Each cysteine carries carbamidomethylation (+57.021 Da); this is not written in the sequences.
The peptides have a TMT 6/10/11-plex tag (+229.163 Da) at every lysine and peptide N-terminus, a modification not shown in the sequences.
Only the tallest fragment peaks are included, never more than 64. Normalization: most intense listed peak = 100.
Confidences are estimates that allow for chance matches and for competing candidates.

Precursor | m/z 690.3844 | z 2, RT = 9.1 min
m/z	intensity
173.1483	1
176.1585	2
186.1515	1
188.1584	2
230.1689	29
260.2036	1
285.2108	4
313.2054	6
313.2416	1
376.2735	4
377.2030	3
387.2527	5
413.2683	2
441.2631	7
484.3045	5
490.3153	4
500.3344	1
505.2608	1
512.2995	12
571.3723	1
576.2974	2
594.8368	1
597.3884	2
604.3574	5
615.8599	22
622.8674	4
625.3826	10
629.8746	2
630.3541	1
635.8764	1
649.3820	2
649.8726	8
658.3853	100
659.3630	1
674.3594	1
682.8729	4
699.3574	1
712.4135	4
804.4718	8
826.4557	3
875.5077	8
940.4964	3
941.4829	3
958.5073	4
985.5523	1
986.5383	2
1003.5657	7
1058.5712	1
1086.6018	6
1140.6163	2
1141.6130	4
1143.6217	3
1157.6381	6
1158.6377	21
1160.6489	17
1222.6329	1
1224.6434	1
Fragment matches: 230.1689 (tag ion) | 376.2735 (y1) | 377.2030 (b1) | 441.2631 (b2-CH4SO) | 490.3153 (y2) | 505.2608 (b2) | 512.2995 (b3-CH4SO) | 576.2974 (b3) | 604.3574 (y3) | 625.3826 (b4-CH4SO) | 658.3853 (prec-CH4SO++) | 674.3594 (y4-NH3) | 712.4135 (b5-CH4SO) | 804.4718 (y5) | 826.4557 (b6-CH4SO) | 875.5077 (y6) | 940.4964 (b7-CH4SO) | 985.5523 (y7-H2O) | 986.5383 (y7-NH3) | 1003.5657 (y7)
Possible peptides:
- M[Oxidation]QAISNNK (85%)
- anything else (15%)
Mods: oxidation on M1
Theoretical neutral mass: 1378.7644 Da
Matched intensity: 58%
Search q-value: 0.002
Neutral mass: 1378.754 Da
Cleavage: one end was not made by the enzyme

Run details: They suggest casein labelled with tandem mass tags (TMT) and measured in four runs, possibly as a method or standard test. Protease: trypsin. Fragment ions were generated by HCD.